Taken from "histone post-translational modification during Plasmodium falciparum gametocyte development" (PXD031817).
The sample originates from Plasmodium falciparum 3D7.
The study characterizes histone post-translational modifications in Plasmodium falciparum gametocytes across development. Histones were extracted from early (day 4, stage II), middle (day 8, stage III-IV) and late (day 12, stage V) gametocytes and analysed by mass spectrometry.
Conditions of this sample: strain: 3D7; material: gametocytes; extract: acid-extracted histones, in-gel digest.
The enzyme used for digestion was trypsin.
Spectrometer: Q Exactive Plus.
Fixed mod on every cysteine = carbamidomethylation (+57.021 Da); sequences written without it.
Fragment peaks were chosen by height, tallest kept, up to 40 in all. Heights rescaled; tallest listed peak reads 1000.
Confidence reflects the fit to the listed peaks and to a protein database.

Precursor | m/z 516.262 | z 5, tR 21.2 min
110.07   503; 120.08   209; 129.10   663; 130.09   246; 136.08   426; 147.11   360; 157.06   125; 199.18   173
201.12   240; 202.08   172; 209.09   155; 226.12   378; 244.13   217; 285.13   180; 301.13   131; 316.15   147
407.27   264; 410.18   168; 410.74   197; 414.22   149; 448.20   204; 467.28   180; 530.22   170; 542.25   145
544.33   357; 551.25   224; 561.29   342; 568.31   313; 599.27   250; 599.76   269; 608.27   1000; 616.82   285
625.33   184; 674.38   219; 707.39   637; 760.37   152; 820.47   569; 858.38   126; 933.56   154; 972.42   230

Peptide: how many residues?
22 residues in total.

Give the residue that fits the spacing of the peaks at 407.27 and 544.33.
A residue mass of 137.06, that of histidine (H), matches the observed gap of 137.06.

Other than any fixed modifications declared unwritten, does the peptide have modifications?
Nope.

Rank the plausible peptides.
DKNGDYIHGTNINSDILYHFIK (confidence 99%)

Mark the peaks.
608.27 b11++, 129.10 y1-H2O+, 707.39 y5+, 820.47 y6+, 110.07 imm. H, 136.08 imm. Y, 226.12 b2-H2O+, 147.11 y1+, 544.33 y4+, 568.31 y9++, 616.82 y10-NH3++, 599.76 b11-NH3++, 407.27 y3+, 599.27 b11-H2O++, 130.09 y1-NH3+, 551.25 b10++, 244.13 b2+, 120.08 imm. F, 448.20 internal YHF, 410.74 y6++, 625.33 y10++, 285.13 internal HF, 467.28 y7++, 202.08 internal NS, 530.22 b5+, 410.18 internal HGTN, 933.56 y7+, 414.22 internal YIH, 316.15 internal SDI, 542.25 b10-H2O++, 301.13 internal YH

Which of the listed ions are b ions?
b2, b5, b10 and b11.